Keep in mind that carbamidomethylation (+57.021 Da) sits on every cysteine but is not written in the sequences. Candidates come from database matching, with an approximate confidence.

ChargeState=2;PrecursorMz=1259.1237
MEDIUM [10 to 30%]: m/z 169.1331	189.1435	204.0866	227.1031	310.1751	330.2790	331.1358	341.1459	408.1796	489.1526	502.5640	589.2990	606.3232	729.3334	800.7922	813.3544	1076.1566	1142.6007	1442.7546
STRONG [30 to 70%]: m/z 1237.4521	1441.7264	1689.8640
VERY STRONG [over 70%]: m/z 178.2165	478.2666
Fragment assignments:
ion	m/z
y4	478.2666
y15	1689.8640
y13	1441.7264
internal PEN	341.1459
y5-NH3	589.2990
b7	729.3334
y5	606.3232
y2	310.1751
Peptide: AVSPENMVTFSENHGVVIQPAYK
Est. probability: 90%
Next best: none close
PTMs: none | Elemental formula: C112H173N29O35S | Calculated monoisotopic mass: 2516.2370 Da | Species: Homo sapiens | Precursor neutral mass: 2516.233 Da | Order not fixed by the main ion series: A1-M7, T9-F10, S11-I18, P20-A21, Y22-K23

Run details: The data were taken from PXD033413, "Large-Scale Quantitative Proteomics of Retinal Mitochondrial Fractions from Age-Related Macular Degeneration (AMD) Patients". Organism(s): Homo sapiens. Sample details: material: retinal pigment epithelium, organelle-enriched fraction; clinical group: early AMD (Minnesota Grading System stage 2). Protein digestion was performed with trypsin. The instrument used was Orbitrap Fusion Lumos.